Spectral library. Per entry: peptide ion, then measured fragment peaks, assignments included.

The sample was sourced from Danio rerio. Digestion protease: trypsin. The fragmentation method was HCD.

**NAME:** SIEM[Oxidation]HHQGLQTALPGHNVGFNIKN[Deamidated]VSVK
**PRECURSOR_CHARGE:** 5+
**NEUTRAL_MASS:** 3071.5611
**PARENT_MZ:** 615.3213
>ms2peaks
  215.140 <0.10>
  227.222 <0.44>
  246.181 <0.08> (y2)
  284.160 <0.09>
  292.141 <0.09> (int. PGH)
  314.171 <0.14>
  333.213 <0.26> (y3)
  373.209 <0.08>
  383.194 <0.14>
  406.184 <0.10> (int. PGHN)
  413.205 <0.09> (b4-CH4SO)
  432.283 <0.39> (y4)
  468.706 <0.12> (b8²⁺)
  484.242 <0.22>
  486.269 <0.19> (y13³⁺)
  489.219 <0.10>
  502.253 <0.20>
  505.254 <0.16> (int. PGHNV)
  511.248 <0.18>
  521.729 <0.09>
  525.747 <0.11>
  526.289 <0.11>
  530.737 <0.20>
  531.627 <0.08>
  537.628 <0.65> (y15³⁺)
  539.741 <0.12>
  547.311 <0.50> (y5)
  566.253 <0.08>
  566.755 <0.11>
  575.262 <0.14>
  575.657 <0.10>
  589.275 <0.27> (b10²⁺)
  597.327 <0.10>
  602.922 <0.10>
  603.349 <0.15> (y11²⁺)
  612.321 <0.09>
  617.791 <0.08>
  623.303 <0.15> (b17³⁺)
  630.795 <0.36> (b11-H2O²⁺)
  639.800 <0.12> (b11²⁺)
  643.321 <0.09>
  660.371 <0.14> (y12²⁺)
  661.324 <0.11>
  666.314 <0.29> (b12-H2O²⁺)
  675.323 <0.34> (b12²⁺)
  675.406 <0.27> (y6)
  715.026 <0.09>
  718.877 <0.09>
  723.340 <0.10>
  728.901 <0.12> (y13²⁺)
  732.365 <0.14>
  733.385 <0.12>
  751.320 <0.12> (b6)
  757.415 <0.11> (y14²⁺)
  757.915 <0.15> (y14²⁺+i)
  797.427 <0.15> (y15-NH3²⁺)
  805.939 <1.00> (y15²⁺)
  823.386 <0.15>
  862.480 <0.14> (y16²⁺)
  936.467 <0.14>
  948.520 <0.08> (y18²⁺)
  1106.627 <0.21> (y10)
  1200.079 <0.08>
  1319.737 <0.08> (y12)
Match probability: 98%

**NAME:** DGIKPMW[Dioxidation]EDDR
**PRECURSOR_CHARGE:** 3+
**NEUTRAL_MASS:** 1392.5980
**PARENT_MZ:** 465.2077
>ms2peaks
  145.061 <0.13> (a2)
  146.060 <0.04>
  147.077 <0.05>
  147.113 <0.08>
  148.040 <0.43>
  153.103 <0.05>
  155.082 <0.05>
  158.093 <0.09> (y1-NH3)
  171.149 <0.43>
  173.056 <0.10> (b2)
  173.072 <0.05>
  173.093 <0.04>
  175.119 <0.56> (y1)
  191.082 <1.00>
  195.077 <0.06>
  199.144 <0.10>
  201.106 <0.07> (int. PM-CO)
  213.087 <0.04>
  218.151 <0.04>
  227.214 <0.13>
  227.231 <0.12>
  229.101 <0.12> (int. PM)
  230.115 <0.10>
  234.145 <0.09>
  240.135 <0.07>
  251.052 <0.05>
  273.120 <0.07> (y2-NH3)
  281.198 <0.10>
  286.140 <0.06> (b3)
  290.146 <0.99> (y2)
  339.185 <0.05>
  357.196 <0.14> (int. KPM)
  367.641 <0.13> (y5-H2O²⁺)
  383.192 <0.06>
  401.204 <0.07>
  405.173 <0.38> (y3)
  447.171 <0.10> (int. PMW[Dioxidation])
  468.246 <0.10>
  490.694 <0.13> (y7²⁺)
  493.281 <0.05> (b5-H2O)
  496.278 <0.05>
  511.289 <0.14> (b5)
  516.205 <0.15> (y4-H2O)
  534.216 <0.79> (y4)
  545.735 <0.07> (y8-H2O²⁺)
  554.234 <0.04>
  554.741 <0.14> (y8²⁺)
  561.326 <0.05>
  575.265 <0.05> (int. KPMW[Dioxidation])
  585.372 <0.08>
  586.377 <0.10>
  624.318 <0.10> (b6-H2O)
  642.328 <0.30> (b6)
  652.367 <0.07>
  698.456 <0.07>
  699.459 <0.18>
  730.329 <0.06>
  731.431 <0.47>
  734.274 <0.07> (y5-H2O)
  735.276 <0.08>
  752.286 <0.33> (y5)
  830.497 <0.13>
  883.329 <0.15> (y6)
  980.379 <0.44> (y7)
Match probability: 90%

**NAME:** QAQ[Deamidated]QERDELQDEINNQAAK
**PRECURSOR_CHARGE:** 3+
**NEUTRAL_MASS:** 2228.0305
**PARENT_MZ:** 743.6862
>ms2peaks
  154.098 <0.12>
  155.082 <0.36>
  172.109 <0.32> (a2)
  175.120 <0.29>
  182.093 <0.19> (b2-H2O)
  183.077 <0.23> (b2-NH3)
  200.103 <0.23> (b2)
  218.150 <0.34> (y2)
  244.093 <0.16> (int. QD)
  245.078 <0.19> (int. DE)
  289.188 <0.30> (y3)
  311.136 <0.09> (b3-H2O)
  312.120 <0.12> (b3-NH3)
  329.147 <0.12> (b3)
  357.152 <0.13> (int. NNQ)
  400.219 <0.10> (y4-NH3)
  417.247 <0.13> (y4)
  420.187 <0.09> (b7-H2O²⁺)
  439.267 <0.50>
  456.294 <0.09>
  484.708 <0.26> (b8-H2O²⁺)
  531.290 <0.28> (y5)
  541.248 <0.12> (b9-H2O²⁺)
  556.770 <0.12> (y10-H2O²⁺)
  605.282 <0.24> (b10-H2O²⁺)
  628.307 <0.17> (y6-NH3)
  645.333 <0.84> (y6)
  662.795 <0.36> (b11-H2O²⁺)
  699.414 <0.13>
  725.432 <0.16>
  726.417 <0.09>
  727.315 <0.42> (b12-H2O²⁺)
  731.677 <0.13>
  732.009 <0.21>
  737.683 <0.91> (parent-H2O³⁺)
  758.418 <0.48> (y7)
  783.861 <0.10> (b13-H2O²⁺)
  840.351 <0.20> (b7-NH3)
  840.880 <0.15> (b14-H2O²⁺)
  886.925 <0.12> (y15²⁺)
  887.460 <0.38> (y8)
  897.897 <0.14> (b15-H2O²⁺)
  941.401 <0.13>
  942.444 <0.14> (y16-NH3²⁺)
  950.958 <0.10> (y16²⁺)
  961.935 <0.12> (b16-H2O²⁺)
  968.412 <0.18> (b8-H2O)
  969.394 <1.00> (b8-NH3)
  985.455 <0.11> (y9-NH3)
  986.417 <0.19> (b8)
  997.447 <0.11> (b17-H2O²⁺)
  1002.488 <0.75> (y9)
  1006.969 <0.12> (y17-NH3²⁺)
  1015.475 <0.30> (y17²⁺)
  1050.997 <0.22> (y18²⁺)
  1081.492 <0.12> (b9-H2O)
  1082.479 <0.54> (b9-NH3)
  1099.504 <0.25> (b9)
  1113.520 <0.24> (y10-NH3)
  1130.544 <0.21> (y10)
  1143.498 <0.13>
  1210.543 <0.13> (b10-NH3)
  1325.568 <0.13> (b11-NH3)
  1454.610 <0.15> (b12-NH3)
Match probability: 99%

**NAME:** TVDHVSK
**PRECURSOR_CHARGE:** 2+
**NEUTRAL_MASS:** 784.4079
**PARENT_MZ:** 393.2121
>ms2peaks
  84.045 <0.06>
  84.081 <0.20> (immonium K-NH3)
  86.097 <0.07>
  101.071 <0.08>
  101.108 <0.01> (immonium K)
  102.055 <0.03>
  110.072 <0.14> (immonium H)
  110.076 <0.01>
  128.107 <0.04>
  129.103 <0.19> (y1-H2O)
  130.087 <0.09> (y1-NH3)
  140.107 <0.03>
  147.113 <0.09> (y1)
  155.118 <0.05>
  173.129 <1.00> (a2)
  175.120 <0.05>
  183.113 <0.02> (b2-H2O)
  201.124 <0.09> (b2)
  205.119 <0.02>
  209.141 <0.03> (int. HV-CO)
  216.135 <0.02> (y2-H2O)
  225.099 <0.03> (int. DH-CO)
  226.119 <0.01>
  227.127 <0.01> (y4-NH3²⁺)
  227.222 <0.16>
  234.146 <0.07> (y2)
  235.641 <0.02> (y4²⁺)
  237.135 <0.07> (int. HV)
  253.094 <0.27> (int. DH)
  267.110 <0.04>
  284.148 <0.02> (y5-H2O²⁺)
  293.154 <0.02> (y5²⁺)
  312.178 <0.02>
  324.168 <0.02> (int. HVS)
  333.214 <0.10> (y3)
  334.152 <0.03>
  342.688 <0.06> (y6²⁺)
  352.162 <0.34> (int. VDH)
  372.228 <0.02>
  380.158 <0.02>
  384.206 <0.02> (parent-H2O²⁺)
  409.233 <0.04>
  421.185 <0.02>
  423.237 <0.02>
  425.216 <0.04> (a4)
  435.200 <0.02> (b4-H2O)
  439.193 <0.08> (int. DHVS)
  451.231 <0.04> (int. VDHV)
  453.211 <0.04> (b4)
  457.205 <0.02>
  470.274 <0.10> (y4)
  524.283 <0.01> (a5)
  538.264 <0.01>
  539.301 <0.01>
  552.280 <0.02> (b5)
  567.290 <0.04> (y5-H2O)
  568.280 <0.01> (y5-NH3)
  585.300 <0.37> (y5)
  597.310 <0.01>
  618.322 <0.02>
  621.301 <0.02> (b6-H2O)
  639.312 <0.02> (b6)
  657.317 <0.01>
  684.369 <0.09> (y6)
Match probability: 99%

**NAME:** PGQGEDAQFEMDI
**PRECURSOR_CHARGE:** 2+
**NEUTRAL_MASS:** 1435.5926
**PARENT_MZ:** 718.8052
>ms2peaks
  155.082 <0.09> (b2)
  167.082 <0.12>
  172.109 <0.07>
  173.129 <0.14>
  183.113 <0.06>
  187.072 <0.07> (int. GE)
  187.108 <0.08>
  201.070 <0.07>
  201.124 <0.58>
  212.092 <0.13>
  219.081 <0.13> (int. MD-CO)
  227.227 <0.09>
  229.119 <0.19> (y2-H2O)
  231.113 <0.08>
  233.096 <0.08>
  243.080 <0.13>
  247.075 <0.55> (int. MD)
  247.129 <0.88> (y2)
  249.124 <0.19> (int. FE-CO)
  277.119 <0.50> (int. FE)
  283.141 <0.31> (b3)
  315.130 <0.08> (int. QGE)
  328.139 <0.07>
  340.162 <0.12> (b4)
  358.108 <0.14>
  360.141 <0.16>
  366.178 <0.12>
  378.170 <0.18> (y3)
  388.151 <0.06>
  405.177 <0.06> (int. QFE)
  441.210 <0.07> (a5)
  451.194 <0.07> (b5-H2O)
  452.178 <0.11> (b5-NH3)
  469.205 <0.56> (b5)
  473.229 <0.08>
  495.222 <0.09>
  501.194 <0.08>
  523.186 <0.12> (int. FEMD)
  538.226 <0.12>
  566.221 <0.20> (b6-H2O)
  567.206 <0.07> (b6-NH3)
  584.232 <0.60> (b6)
  594.291 <0.07>
  627.277 <0.06> (a7)
  637.259 <0.15> (b7-H2O)
  655.269 <0.29> (b7)
  667.877 <0.09>
  672.296 <0.33>
  707.375 <0.09>
  725.396 <0.07>
  765.317 <0.17> (b8-H2O)
  766.303 <0.16> (b8-NH3)
  783.328 <1.00> (b8)
  820.458 <0.09>
  902.401 <0.10> (a9)
  912.383 <0.10> (b9-H2O)
  913.373 <0.11> (b9-NH3)
  930.397 <0.33> (b9)
  1031.439 <0.08> (a10)
  1041.430 <0.09> (b10-H2O)
  1042.415 <0.12> (b10-NH3)
  1059.440 <0.44> (b10)
  1305.508 <0.21> (b12)
  1334.749 <0.07>
Match probability: 99%

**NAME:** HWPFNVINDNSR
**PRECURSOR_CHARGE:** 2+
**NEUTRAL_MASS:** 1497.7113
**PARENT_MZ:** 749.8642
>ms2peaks
  159.092 <0.10> (immonium W)
  165.078 <0.05>
  169.077 <0.03>
  170.061 <0.02>
  175.119 <0.04> (y1)
  186.124 <0.02>
  195.088 <0.04>
  199.181 <0.07>
  204.135 <0.02>
  226.156 <0.03>
  227.176 <0.05>
  227.225 <0.05>
  233.129 <0.04>
  244.166 <0.13>
  253.094 <0.02>
  279.125 <0.03>
  296.152 <0.50> (a2)
  319.162 <0.02>
  324.146 <0.41> (b2)
  341.110 <0.04>
  355.199 <0.02>
  359.172 <0.03> (y3-NH3)
  376.195 <0.08> (y3)
  412.184 <0.07>
  440.177 <0.03>
  448.205 <0.02>
  458.241 <0.02> (int. PFNV)
  561.290 <0.03>
  605.265 <0.04> (y5)
  673.356 <0.02>
  680.345 <0.02>
  681.333 <0.03> (y11²⁺)
  689.349 <0.03>
  718.352 <0.04> (y6)
  737.371 <0.03>
  737.865 <0.10>
  741.387 <0.04>
  763.413 <0.04>
  787.400 <0.03>
  802.432 <0.05>
  817.421 <0.03> (y7)
  828.919 <0.04>
  851.337 <0.03>
  862.480 <0.03>
  887.448 <0.02>
  888.452 <0.02>
  913.471 <0.02>
  930.489 <0.04>
  931.462 <0.06> (y8)
  962.560 <0.02>
  964.424 <0.02>
  1011.391 <0.03>
  1012.393 <0.03>
  1043.577 <0.08>
  1078.529 <0.05> (y9)
  1090.597 <0.06>
  1091.593 <0.07>
  1157.572 <0.02> (y10-H2O)
  1158.558 <0.05> (y10-NH3)
  1175.584 <1.00> (y10)
  1221.636 <0.03>
  1222.637 <0.05>
  1274.606 <0.05>
  1361.662 <0.04> (y11)
Match probability: 99%